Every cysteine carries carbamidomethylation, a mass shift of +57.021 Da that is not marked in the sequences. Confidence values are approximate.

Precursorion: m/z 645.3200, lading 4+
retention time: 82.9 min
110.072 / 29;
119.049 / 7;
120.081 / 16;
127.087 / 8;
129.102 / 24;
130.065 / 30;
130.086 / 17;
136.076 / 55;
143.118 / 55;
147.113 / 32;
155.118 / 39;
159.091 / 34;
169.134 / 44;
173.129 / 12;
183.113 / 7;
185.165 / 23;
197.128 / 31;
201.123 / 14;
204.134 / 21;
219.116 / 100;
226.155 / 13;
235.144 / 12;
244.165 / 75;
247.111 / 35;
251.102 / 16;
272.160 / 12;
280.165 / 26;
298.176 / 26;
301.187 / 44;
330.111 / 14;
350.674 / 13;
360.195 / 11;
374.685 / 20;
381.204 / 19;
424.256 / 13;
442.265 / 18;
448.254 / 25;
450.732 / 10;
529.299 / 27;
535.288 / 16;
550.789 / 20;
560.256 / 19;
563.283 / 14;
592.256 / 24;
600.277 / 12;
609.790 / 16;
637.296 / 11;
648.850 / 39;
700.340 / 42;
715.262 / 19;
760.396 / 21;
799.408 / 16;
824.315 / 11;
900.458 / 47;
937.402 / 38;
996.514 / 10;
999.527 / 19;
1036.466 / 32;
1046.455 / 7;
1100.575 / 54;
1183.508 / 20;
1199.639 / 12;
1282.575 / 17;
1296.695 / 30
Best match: M[Oxidation]VLEAHDAQGDVPVTVTVHDFPGK
Certainty: 99%
PTMs: oxidation on M1
Protein match: Complement C3 (C3, P01024)
Species: Homo sapiens
Order not shown by the fragments: M1-V2, E4-D11
Annotated peaks: 110.072 [imm(H)] | 120.081 [imm(F)] | 129.102 [y1-18] | 130.086 [y1-17] | 147.113 [y1] | 169.134 [internal VP-28] | 173.129 [internal VT-28] | 183.113 [b2-64] | 197.128 [internal VP] | 201.123 [internal VT] | 204.134 [y2] | 219.116 [a2] | 247.111 [b2] | 280.165 [internal PVT-18] | 298.176 [internal PVT] | 301.187 [y3] | 350.674 [y6^2+] | 360.195 [b3] | 448.254 [y4] | 450.732 [y8^2+] | 550.789 [y10^2+] | 563.283 [y5] | 592.256 [b11^2+] | 648.850 [y12^2+] | 700.340 [y6] | 799.408 [y7] | 900.458 [y8] | 999.527 [y9] | 1100.575 [y10] | 1183.508 [b11] | 1199.639 [y11] | 1282.575 [b12] | 1296.695 [y12]

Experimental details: This sample is of Homo sapiens origin. The fragmentation method was HCD.